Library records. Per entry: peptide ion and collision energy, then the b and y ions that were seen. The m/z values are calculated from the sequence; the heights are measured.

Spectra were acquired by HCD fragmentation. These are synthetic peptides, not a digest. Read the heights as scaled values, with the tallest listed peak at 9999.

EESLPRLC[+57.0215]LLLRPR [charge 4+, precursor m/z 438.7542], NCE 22
[175.119, 17] y1
[259.092, 56] b2
[384.266, 26] y6^2
[399.585, 128] y9^3
[431.936, 9999] y10^3
[464.281, 81] y7^2
[469.631, 715] y11^3
[498.641, 3762] y12^3
[520.823, 51] y8^2
[541.656, 231] y13^3
[647.400, 18] y10^2

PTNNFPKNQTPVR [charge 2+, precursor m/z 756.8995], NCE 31
[175.119, 848] y1
[199.108, 281] b2
[313.151, 746] b3
[371.240, 1188] y3
[427.194, 1673] b4
[470.272, 533] y8^2
[472.288, 643] y4
[543.806, 233] y9^2
[574.262, 1892] b5
[600.346, 704] y5
[600.828, 251] y10^2
[657.849, 2135] y11^2
[708.373, 2439] y12^2
[714.389, 867] y6
[842.484, 570] y7
[939.537, 9999] y8
[1086.605, 1661] y9
[1142.559, 310] b10
[1314.691, 526] y11

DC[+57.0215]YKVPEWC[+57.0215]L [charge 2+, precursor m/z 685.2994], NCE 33
[132.102, 2654] y1
[276.065, 8510] b2
[292.133, 9999] y2
[439.128, 3437] b3
[478.212, 1891] y3
[539.737, 247] b8^2
[567.223, 2158] b4
[666.292, 9721] b5
[704.307, 4006] y5
[763.344, 302] b6
[892.387, 3718] b7
[931.471, 769] y7
[1078.466, 1219] b8
[1094.534, 503] y8

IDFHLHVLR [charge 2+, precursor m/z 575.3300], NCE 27
[175.119, 1477] y1
[229.118, 851] b2
[288.203, 511] y2
[387.271, 1277] y3
[387.740, 2859] y6^2
[461.275, 9999] y7^2
[513.246, 720] b4
[518.788, 2912] y8^2
[524.330, 4191] y4
[626.330, 1273] b5
[637.414, 3586] y5
[774.473, 1424] y6

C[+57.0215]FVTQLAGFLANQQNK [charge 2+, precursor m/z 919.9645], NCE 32
[147.113, 550] y1
[261.156, 1344] y2
[308.106, 9999] b2
[389.214, 1478] y3
[407.175, 6943] b3
[508.222, 1398] b4
[517.273, 1520] y4
[631.316, 4245] y5
[636.281, 1227] b5
[702.353, 4956] y6
[749.365, 1066] b6
[815.437, 3474] y7
[820.402, 578] b7
[877.424, 226] b8
[962.505, 1573] y8
[1019.527, 7690] y9
[1024.492, 366] b9
[1090.564, 7719] y10
[1203.648, 4079] y11
[1331.707, 1138] y12
[1432.754, 3469] y13
[1531.823, 1094] y14

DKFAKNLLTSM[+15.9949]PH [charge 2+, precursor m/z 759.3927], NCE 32
[156.077, 5156] y1
[244.129, 1738] b2
[253.130, 9999] y2
[391.198, 2013] b3
[400.165, 535] y3
[462.235, 1983] b4
[487.197, 1250] y4
[528.779, 571] y9^2
[559.814, 163] b10^2
[564.298, 261] y10^2
[588.245, 2356] y5
[590.330, 1025] b5
[637.832, 1141] y11^2
[701.329, 1689] y6
[701.879, 1107] y12^2
[704.373, 638] b6
[814.413, 1002] y7
[817.457, 929] b7
[928.456, 2104] y8
[930.541, 1031] b8
[1031.588, 404] b9
[1056.551, 1097] y9
[1118.620, 480] b10
[1127.588, 921] y10
[1265.656, 764] b11
[1274.656, 501] y11

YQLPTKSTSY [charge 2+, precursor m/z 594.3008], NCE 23
[182.081, 823] y1
[269.113, 795] y2
[292.129, 9999] b2
[370.161, 54] y3
[392.198, 192] y7^2
[405.213, 3928] b3
[409.724, 15] b7^2
[448.740, 510] y8^2
[457.193, 69] y4
[460.248, 38] b8^2
[502.266, 49] b4
[503.764, 407] b9^2
[512.769, 197] y9^2
[585.288, 367] y5
[603.314, 94] b5
[686.336, 178] y6
[731.409, 34] b6
[783.388, 7328] y7
[818.441, 76] b7
[896.472, 4033] y8
[919.488, 421] b8
[1006.520, 436] b9
[1024.531, 70] y9

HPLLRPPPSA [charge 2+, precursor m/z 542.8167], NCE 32
[177.087, 253] y2
[235.119, 3220] b2
[274.140, 551] y3
[371.193, 550] y4
[468.245, 2595] y5
[474.287, 3437] y9^2
[498.293, 1014] b9^2
[617.388, 520] b5
[624.346, 644] y6
[737.430, 2802] y7
[850.515, 3803] y8
[947.567, 9999] y9

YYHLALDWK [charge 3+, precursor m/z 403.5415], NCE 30
[147.113, 2588] y1
[232.600, 195] b3^2
[289.142, 100] b4^2
[324.661, 80] b5^2
[333.192, 9999] y2
[441.745, 2195] y7^2
[448.219, 2417] y3
[464.193, 4514] b3
[523.277, 1503] y8^2
[561.303, 1656] y4
[577.277, 808] b4
[632.340, 2401] y5
[648.314, 1556] b5
[745.424, 3720] y6
[761.398, 120] b6
[876.425, 106] b7
[882.483, 101] y7

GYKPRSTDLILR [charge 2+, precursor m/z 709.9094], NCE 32
[175.119, 7558] y1
[288.203, 626] y2
[453.227, 704] b8^2
[509.769, 1081] b9^2
[514.371, 9999] y4
[535.819, 2593] y9^2
[566.311, 1146] b10^2
[599.867, 722] y10^2
[602.341, 699] b5
[622.854, 558] b11^2
[629.398, 291] y5
[730.446, 399] y6
[817.478, 1195] y7
[905.448, 9599] b8
[1018.532, 1949] b9
[1070.632, 372] y9
[1131.616, 2329] b10
[1244.700, 2829] b11

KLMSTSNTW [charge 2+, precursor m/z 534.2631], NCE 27
[205.097, 9164] y1
[242.186, 923] b2
[306.145, 4492] y2
[373.227, 2536] b3
[420.188, 270] y3
[432.218, 1450] b8^2
[460.259, 771] b4
[561.307, 965] b5
[608.267, 228] y5
[648.339, 1255] b6
[695.299, 344] y6
[762.381, 4902] b7
[863.429, 9999] b8

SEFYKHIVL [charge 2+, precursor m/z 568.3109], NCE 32
[132.102, 1712] y1
[217.082, 9999] b2
[231.170, 5190] y2
[364.150, 2597] b3
[396.687, 3371] b6^2
[453.229, 3667] b7^2
[460.274, 1586] y7^2
[481.313, 1920] y4
[502.764, 1389] b8^2
[527.214, 1235] b4
[609.408, 1621] y5
[655.309, 1032] b5
[772.472, 1656] y6
[792.367, 6284] b6
[905.452, 6699] b7
[919.540, 2383] y7
[1004.520, 405] b8

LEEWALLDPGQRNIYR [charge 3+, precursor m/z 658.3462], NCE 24
[175.119, 596] y1
[243.134, 6244] b2
[372.177, 3008] b3
[425.238, 233] y6^2
[502.275, 9999] y8^2
[558.256, 1066] b4
[559.789, 2890] y9^2
[616.331, 5195] y10^2
[629.293, 1618] b5
[672.873, 6269] y11^2
[708.391, 7748] y12^2
[742.377, 1262] b6
[761.886, 701] b13^2
[801.431, 5825] y13^2
[855.461, 586] b7
[865.952, 6982] y14^2
[930.474, 1842] y15^2